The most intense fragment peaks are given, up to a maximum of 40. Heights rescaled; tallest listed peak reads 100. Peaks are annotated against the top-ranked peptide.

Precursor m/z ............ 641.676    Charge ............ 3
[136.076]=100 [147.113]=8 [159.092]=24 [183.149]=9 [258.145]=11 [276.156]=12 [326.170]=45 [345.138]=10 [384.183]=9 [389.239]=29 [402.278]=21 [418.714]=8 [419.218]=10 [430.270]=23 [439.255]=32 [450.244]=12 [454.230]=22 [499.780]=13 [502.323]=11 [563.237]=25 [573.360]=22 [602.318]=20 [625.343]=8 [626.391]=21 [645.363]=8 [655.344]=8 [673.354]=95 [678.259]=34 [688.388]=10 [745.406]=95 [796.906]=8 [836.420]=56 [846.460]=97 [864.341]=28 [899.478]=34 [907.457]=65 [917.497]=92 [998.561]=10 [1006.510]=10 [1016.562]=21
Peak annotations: y1 at 147.113; y2 at 276.156; y3 at 389.239; y4 at 502.323; y5 at 573.360; y6 at 688.388; y7 at 745.406; y8 at 846.460; y9 at 917.497; y10 at 1016.562; b3 at 326.170; b4 at 439.255; b5 at 602.318; b6 at 673.354; b7 at 836.420; b8 at 907.457; y2-H2O at 258.145; y9-H2O at 899.478; y9-H2O(2+) at 450.244; y10-H2O at 998.561; y10-H2O(2+) at 499.780; b6-H2O at 655.344; a2 at 183.149; a6 at 645.363; internal ATGD at 345.138; imm. Y at 136.076
Best candidate: PLDLYAYAVATGDALLEK (confident)
Modified residues: none | Calculated mass: 1922.0037 Da | Intensity explained: 79% | From protein: Galectin-3-binding protein (LGALS3BP, Q08380) | Residues: 260-277 | Organism: Homo sapiens | Order not shown by the fragments: P1-D3

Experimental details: The analysed material came from Homo sapiens. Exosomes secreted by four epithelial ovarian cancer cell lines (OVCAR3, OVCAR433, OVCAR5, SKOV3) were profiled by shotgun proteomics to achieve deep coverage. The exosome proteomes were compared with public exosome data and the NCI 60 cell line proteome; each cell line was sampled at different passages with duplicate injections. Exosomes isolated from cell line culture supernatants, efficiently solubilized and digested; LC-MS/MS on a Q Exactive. The sample: strain: OVCAR433; material: exosomes from cell culture; health: epithelial ovarian cancer; method: Q Exactive LC-MS/MS. Method used for fragmentation: HCD.